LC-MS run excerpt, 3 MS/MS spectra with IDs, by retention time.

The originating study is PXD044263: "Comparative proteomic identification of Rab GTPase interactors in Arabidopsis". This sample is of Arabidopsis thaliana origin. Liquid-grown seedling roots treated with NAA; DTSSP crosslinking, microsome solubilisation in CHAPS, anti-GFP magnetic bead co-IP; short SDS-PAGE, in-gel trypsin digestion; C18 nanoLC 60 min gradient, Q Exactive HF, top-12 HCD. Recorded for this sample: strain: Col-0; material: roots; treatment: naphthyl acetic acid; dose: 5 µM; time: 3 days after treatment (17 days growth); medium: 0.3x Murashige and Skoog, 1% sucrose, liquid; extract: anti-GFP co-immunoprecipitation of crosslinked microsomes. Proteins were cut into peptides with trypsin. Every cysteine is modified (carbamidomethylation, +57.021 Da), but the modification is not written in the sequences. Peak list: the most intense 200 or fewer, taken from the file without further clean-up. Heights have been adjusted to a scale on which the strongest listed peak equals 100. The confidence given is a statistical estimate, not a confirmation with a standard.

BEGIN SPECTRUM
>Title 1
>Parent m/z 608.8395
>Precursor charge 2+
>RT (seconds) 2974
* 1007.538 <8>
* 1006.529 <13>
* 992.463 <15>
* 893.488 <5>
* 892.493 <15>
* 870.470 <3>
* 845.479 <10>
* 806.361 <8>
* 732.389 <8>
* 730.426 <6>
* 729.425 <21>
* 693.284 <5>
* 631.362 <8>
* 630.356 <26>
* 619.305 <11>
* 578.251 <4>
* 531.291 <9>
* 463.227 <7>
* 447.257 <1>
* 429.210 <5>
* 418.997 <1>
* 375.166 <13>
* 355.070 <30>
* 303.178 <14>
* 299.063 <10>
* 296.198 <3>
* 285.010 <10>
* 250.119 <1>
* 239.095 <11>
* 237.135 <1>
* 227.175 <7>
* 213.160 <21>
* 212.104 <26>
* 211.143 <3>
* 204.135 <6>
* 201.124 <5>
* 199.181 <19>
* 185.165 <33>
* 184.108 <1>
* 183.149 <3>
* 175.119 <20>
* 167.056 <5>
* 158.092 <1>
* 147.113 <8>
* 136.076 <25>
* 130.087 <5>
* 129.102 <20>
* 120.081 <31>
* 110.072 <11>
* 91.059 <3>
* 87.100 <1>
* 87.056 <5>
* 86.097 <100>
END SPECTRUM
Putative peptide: LPNYVVVEQR [0.99]
Modified residues: none
Monoisotopic mass: 1215.6612 Da
Labelled peaks:
ion	m/z
imm L/I	86.097
imm N	87.056
imm L/I M+1	87.100
imm Y	136.076
y1-NH3	158.092
y1	175.119
a2	183.149
int. PN-CO	184.108
b2	211.143
int. PN	212.104
y2	303.178
int. PNY	375.166
y4	531.291
y5	630.356
y5 M+1	631.362
y6	729.425
y6 M+1	730.426
y7	892.493
y8	1006.529
y8 M+1	1007.538

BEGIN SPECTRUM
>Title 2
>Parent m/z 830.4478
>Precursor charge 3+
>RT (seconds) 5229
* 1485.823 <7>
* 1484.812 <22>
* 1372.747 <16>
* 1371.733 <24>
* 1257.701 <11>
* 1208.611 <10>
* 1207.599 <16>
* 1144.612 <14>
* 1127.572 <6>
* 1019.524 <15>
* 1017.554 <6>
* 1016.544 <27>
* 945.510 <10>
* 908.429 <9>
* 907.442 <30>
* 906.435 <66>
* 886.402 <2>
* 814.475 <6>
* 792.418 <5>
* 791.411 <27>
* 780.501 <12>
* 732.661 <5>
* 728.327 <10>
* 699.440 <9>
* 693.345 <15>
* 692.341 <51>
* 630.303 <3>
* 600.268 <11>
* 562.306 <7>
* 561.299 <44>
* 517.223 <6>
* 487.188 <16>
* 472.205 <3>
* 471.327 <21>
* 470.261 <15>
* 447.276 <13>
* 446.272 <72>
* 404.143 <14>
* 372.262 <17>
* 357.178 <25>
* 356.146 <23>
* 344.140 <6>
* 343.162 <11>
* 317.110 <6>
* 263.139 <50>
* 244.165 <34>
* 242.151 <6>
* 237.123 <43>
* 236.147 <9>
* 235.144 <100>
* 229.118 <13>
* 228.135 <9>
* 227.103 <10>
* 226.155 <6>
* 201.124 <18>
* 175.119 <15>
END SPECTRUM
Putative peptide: VYLSSNDLLLNLQAMDLDVKPK [0.99]
Modified residues: none
Monoisotopic mass: 2488.3247 Da
Labelled peaks:
ion	m/z
y2-H2O	226.155
a2	235.144
a2 M+1	236.147
y2	244.165
b2	263.139
int. SND	317.110
int. NDL	343.162
y3	372.262
int. SSND	404.143
y4	471.327
y6	699.440
y7	814.475
y8	945.510
y9	1016.544
y9 M+1	1017.554
y10-NH3	1127.572
y10	1144.612
y11	1257.701
y12	1371.733
y12 M+1	1372.747
y13	1484.812
y13 M+1	1485.823

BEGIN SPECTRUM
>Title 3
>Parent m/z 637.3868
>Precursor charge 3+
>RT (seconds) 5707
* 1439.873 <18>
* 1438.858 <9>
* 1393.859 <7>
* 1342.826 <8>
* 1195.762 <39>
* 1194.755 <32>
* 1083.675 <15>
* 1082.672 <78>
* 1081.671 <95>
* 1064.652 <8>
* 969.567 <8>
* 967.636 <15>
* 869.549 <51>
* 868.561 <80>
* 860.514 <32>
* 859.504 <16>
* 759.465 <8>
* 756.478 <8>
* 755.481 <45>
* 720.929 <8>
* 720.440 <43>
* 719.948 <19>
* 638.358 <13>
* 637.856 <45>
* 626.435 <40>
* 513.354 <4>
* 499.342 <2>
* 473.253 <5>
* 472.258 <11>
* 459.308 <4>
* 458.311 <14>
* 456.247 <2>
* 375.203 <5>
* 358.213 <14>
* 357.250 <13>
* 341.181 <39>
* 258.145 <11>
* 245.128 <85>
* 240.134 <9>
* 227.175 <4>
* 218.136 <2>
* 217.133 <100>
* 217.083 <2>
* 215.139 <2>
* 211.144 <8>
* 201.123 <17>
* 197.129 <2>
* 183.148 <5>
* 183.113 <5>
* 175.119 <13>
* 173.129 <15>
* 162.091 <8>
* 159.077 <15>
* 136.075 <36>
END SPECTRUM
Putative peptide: TGISIPFINVLELRPLK [0.99]
Modified residues: none
Monoisotopic mass: 1909.1401 Da
Labelled peaks:
ion	m/z
b2	159.077
int. IS-CO	173.129
int. IS-H2O	183.113
int. IP-CO	183.148
int. IS	201.123
int. IP	211.144
int. PF-CO	217.133
int. PF-CO M+1	218.136
int. GIS-H2O	240.134
int. PF	245.128
int. GIS	258.145
b4-H2O	341.181
y3	357.250
int. IPF	358.213
int. FIN	375.203
int. NVLE	456.247
int. PFIN	472.258
y4	513.354
y5	626.435
y12^2	719.948
y6	755.481
y7	868.561
y8	967.636
y9-NH3	1064.652
y9	1081.671
y9 M+1	1082.672
y9 M+2	1083.675
y10	1194.755
y10 M+1	1195.762
y12	1438.858